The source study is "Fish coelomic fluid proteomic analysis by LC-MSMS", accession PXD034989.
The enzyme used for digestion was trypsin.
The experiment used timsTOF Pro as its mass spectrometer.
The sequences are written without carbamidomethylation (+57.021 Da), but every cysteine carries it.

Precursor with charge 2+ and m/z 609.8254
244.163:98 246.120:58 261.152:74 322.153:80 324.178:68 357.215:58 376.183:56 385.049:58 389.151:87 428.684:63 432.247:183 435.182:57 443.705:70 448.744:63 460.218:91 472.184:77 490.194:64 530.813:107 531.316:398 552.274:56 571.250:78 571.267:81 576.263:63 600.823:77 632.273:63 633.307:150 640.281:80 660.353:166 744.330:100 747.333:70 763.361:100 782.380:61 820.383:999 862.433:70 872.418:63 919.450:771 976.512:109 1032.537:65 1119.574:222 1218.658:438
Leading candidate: VSLVCEVTSPK 99%
Precursor error: +3.0 ppm
Annotated peaks: 244.163 y2 | 432.247 y4 | 531.316 y5 | 660.353 y6 | 820.383 y7 | 919.450 y8 | 1032.537 y9 | 1119.574 y10 | 600.823 precursor-H2O^2 | 389.151 internal-VCE | 460.218 internal-SLVC | 490.194 internal-CEVT